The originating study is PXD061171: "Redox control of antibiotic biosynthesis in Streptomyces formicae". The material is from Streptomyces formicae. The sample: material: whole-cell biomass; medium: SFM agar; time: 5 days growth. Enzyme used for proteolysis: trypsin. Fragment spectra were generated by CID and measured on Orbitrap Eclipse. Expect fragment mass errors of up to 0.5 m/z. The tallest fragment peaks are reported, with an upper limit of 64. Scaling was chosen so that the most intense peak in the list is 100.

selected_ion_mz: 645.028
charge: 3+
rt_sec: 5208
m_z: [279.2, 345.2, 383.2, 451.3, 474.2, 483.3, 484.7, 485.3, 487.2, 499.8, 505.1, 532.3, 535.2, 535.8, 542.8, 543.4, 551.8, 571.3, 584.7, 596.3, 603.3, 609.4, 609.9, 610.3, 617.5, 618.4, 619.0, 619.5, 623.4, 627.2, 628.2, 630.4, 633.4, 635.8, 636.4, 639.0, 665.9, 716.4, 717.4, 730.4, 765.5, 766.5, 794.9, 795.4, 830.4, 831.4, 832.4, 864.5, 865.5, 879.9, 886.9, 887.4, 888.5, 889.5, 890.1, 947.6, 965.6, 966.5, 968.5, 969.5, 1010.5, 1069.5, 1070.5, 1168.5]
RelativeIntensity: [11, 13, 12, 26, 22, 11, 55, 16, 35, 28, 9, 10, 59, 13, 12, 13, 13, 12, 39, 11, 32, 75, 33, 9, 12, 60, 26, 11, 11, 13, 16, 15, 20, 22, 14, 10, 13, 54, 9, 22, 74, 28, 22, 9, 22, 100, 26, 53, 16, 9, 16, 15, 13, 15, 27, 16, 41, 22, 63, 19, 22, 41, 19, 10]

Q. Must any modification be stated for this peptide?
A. Yes. Modification list: a TMTpro tag on the N-terminus.

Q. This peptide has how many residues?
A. 14 amino acid residues.

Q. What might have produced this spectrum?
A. [+304.2071]-TVLFVTHDIEEAVR
Confidence: secure

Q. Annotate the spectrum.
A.
* 345.2 = y3+
* 474.2 = y4+
* 603.3 = y5+
* 716.4 = y6+
* 831.4 = y7+
* 968.5 = y8+
* 484.7 = y8++
* 1069.5 = y9+
* 535.2 = y9++
* 1168.5 = y10+
* 584.7 = y10++
* 618.4 = b3+
* 765.5 = b4+
* 864.5 = b5+
* 965.6 = b6+
* 551.8 = b7++
* 609.4 = b8++
* 665.9 = b9++
* 730.4 = b10++
* 794.9 = b11++
* 830.4 = b12++
* 879.9 = b13++
* 947.6 = b6-H2O+
* 542.8 = b7-H2O++
* 639.0 = precursor-H2O+++
* 717.4 = y6+ 13C
* 766.5 = b4+ 13C
* 832.4 = y7+ 13C
* 865.5 = b5+ 13C
* 966.5 = b6+ 13C
* 969.5 = y8+ 13C
* 1070.5 = y9+ 13C